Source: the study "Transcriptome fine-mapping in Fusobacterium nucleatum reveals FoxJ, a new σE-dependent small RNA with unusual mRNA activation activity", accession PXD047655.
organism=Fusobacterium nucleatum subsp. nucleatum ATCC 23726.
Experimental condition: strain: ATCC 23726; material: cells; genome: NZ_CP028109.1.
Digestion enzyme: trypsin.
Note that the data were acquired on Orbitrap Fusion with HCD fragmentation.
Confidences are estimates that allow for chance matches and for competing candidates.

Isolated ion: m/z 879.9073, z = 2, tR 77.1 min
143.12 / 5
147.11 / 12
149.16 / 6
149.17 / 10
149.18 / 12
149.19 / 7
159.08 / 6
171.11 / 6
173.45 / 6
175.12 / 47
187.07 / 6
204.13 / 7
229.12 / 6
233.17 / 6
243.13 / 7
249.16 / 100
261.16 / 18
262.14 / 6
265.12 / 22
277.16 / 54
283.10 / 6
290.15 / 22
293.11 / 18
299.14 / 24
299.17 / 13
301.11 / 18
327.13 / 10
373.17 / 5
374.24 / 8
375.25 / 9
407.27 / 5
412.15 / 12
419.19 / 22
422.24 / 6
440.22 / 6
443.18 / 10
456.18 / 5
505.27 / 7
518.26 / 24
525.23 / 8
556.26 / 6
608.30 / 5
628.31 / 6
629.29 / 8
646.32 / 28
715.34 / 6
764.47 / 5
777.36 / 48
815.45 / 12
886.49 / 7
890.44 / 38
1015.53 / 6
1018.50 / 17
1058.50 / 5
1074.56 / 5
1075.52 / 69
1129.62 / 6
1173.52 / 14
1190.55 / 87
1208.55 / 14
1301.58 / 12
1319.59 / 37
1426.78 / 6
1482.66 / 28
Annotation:
m/z 175.12: y1 +R
m/z 290.15: y2 +D
m/z 419.19: y3 +E
m/z 518.26: y4 +V
m/z 646.32: y5 +Q
m/z 777.36: y6 +M
m/z 890.44: y7 +L
m/z 1018.50: y8 +Q
m/z 1075.52: y9 +G
m/z 1190.55: y10 +N(deam)
m/z 1319.59: y11 +E
m/z 1482.66: y12 +Y
m/z 277.16: b2 +IY
m/z 440.22: b3 +Y
m/z 628.31: y5-H2O
m/z 629.29: y5-NH3
m/z 1058.50: y9-NH3
m/z 1173.52: y10-NH3
m/z 1301.58: y11-H2O
m/z 249.16: a2
m/z 229.12: internal-VE
m/z 265.12: internal-YE-CO
m/z 293.11: internal-YE
m/z 299.14: internal-YY-CO
m/z 299.17: internal-GQL
m/z 301.11: internal-N(deam)GQ
m/z 327.13: internal-YY
m/z 456.18: internal-YYE
Possible identities:
1) IYYEN(deam)GQLMQVEDR | 0.99
Modifications: deamidation on N5
Elemental formula: C76H115N19O27S
Calculated monoisotopic mass: 1757.7931 Da
Explained intensity: 74%
From protein: MORN repeat protein (HMPREF0397_0398, D5RB13)
Residues: 263-276
Neutral mass: 1757.800 Da